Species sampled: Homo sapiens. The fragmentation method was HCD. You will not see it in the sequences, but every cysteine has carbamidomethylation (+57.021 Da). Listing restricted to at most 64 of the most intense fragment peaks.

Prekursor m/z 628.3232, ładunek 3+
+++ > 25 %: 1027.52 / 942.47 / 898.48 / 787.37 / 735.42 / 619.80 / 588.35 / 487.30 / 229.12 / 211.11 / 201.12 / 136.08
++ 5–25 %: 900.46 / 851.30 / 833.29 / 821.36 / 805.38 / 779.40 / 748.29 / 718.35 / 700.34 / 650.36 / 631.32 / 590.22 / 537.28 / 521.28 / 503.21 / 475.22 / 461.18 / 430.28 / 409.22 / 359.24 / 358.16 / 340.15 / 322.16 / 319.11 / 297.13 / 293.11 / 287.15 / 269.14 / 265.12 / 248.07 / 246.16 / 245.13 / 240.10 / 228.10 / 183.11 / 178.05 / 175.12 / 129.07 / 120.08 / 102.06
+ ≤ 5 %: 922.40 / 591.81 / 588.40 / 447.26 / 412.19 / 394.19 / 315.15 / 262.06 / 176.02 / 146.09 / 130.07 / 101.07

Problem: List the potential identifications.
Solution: QELEKEVEYFTGALAR [confident, 99%]

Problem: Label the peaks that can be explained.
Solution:
* 101.07 = a1
* 102.06 = Imm-E
* 120.08 = Imm-F
* 129.07 = int. GA
* 136.08 = Imm-Y
* 175.12 = y1
* 201.12 = int. EV-CO
* 211.11 = int. EV-H2O
* 229.12 = int. EV
* 240.10 = b2-H2O
* 246.16 = y2
* 265.12 = int. EY-CO
* 293.11 = int. EY
* 340.15 = int. EVE-H2O
* 358.16 = int. EVE
* 359.24 = y3
* 412.19 = int. YFT
* 430.28 = y4
* 487.30 = y5
* 588.35 = y6
* 619.80 = y11-NH3++
* 735.42 = y7
* 898.48 = y8
* 1027.52 = y9

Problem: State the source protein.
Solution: DNA oxidative demethylase ALKBH2 (ALKBH2, Q6NS38), residues 83 to 98.

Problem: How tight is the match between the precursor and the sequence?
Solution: Taking 628.3230 as the calculated m/z, the error equals +0.3 ppm.